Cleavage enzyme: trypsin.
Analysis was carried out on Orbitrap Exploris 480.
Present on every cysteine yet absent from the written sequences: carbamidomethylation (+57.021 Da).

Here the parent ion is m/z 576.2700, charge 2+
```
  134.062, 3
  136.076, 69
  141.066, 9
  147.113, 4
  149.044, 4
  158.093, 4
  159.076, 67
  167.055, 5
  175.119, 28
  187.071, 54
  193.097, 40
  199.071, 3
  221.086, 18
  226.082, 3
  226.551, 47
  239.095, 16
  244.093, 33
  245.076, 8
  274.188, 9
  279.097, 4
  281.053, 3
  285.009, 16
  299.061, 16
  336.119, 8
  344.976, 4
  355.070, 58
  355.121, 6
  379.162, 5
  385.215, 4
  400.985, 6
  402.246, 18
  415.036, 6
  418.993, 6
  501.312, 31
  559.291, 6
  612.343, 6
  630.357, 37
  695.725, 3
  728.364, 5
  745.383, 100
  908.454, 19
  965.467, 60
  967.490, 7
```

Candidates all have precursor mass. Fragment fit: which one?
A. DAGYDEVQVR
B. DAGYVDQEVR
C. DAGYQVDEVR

Choose A, DAGYDEVQVR. The counts of b and y ions that match are 10 for A, 7 for B and 7 for C.

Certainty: 99%
Fragment assignments:
  136.076 Imm-Y
  158.093 y1-NH3
  159.076 a2
  175.119 y1
  187.071 b2
  226.082 b3-H2O
  244.093 b3
  245.076 int(DE)
  274.188 y2
  279.097 int(YD)
  336.119 int(GYD)
  402.246 y3
  501.312 y4
  612.343 y5-H2O
  630.357 y5
  728.364 y6-NH3
  745.383 y6
  908.454 y7
  965.467 y8